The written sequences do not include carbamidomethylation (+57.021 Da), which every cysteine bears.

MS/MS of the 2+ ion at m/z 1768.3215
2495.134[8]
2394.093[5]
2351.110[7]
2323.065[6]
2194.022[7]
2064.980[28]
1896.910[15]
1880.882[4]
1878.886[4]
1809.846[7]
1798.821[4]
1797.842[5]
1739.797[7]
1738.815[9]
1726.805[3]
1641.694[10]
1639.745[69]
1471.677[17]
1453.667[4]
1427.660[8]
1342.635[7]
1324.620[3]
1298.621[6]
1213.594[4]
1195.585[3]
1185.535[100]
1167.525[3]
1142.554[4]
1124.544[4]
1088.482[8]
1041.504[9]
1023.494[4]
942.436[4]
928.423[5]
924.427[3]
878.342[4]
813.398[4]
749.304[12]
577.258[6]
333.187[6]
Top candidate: LGLGIDEDEVTAEEPSAAVPDEIPPLEGDEDASR
Conf.: 99%
Other possibilities: none in contention
Theoretical neutral mass: 3534.6373 Da | Bond coverage: 19 of 33 | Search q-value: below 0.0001
Annotated peaks: 1185.535 (y11+); 1639.745 (y15+); 2064.980 (y20+); 1471.677 (b14+); 1896.910 (b19+); 749.304 (y7+); 1738.815 (y16+); 1041.504 (b10+); 2495.134 (y24+); 1427.660 (y13+); 1088.482 (y10+); 1342.635 (b13+); 1809.846 (y17+); 2351.110 (b23+); 2194.022 (y21+); 1298.621 (y12+); 577.258 (y5+); 333.187 (y3+); 2323.065 (y22+); 2394.093 (y23+); 1797.842 (b18+); 1213.594 (b12+); 1124.544 (b11-H2O+); 1880.882 (y18+); 1142.554 (b11+); 1453.667 (b14-H2O+); 942.436 (b9+); 878.342 (y8+); 813.398 (b8+); 1878.886 (b19-H2O+); 1023.494 (b10-H2O+); 1195.585 (b12-H2O+); 1167.525 (y11-H2O+); 1726.805 (b17+); 924.427 (b9-H2O+); 1324.620 (b13-H2O+)

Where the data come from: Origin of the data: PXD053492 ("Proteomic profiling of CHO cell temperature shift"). This sample is of Cricetulus griseus origin. Conditions of this sample: strain: CHO-K1 (monoclonal antibody producing); material: cells; medium: SFM-II; treatment: 37 °C (no shift). The digestion used trypsin. The instrument in this experiment was Orbitrap Eclipse; ions were fragmented by HCD.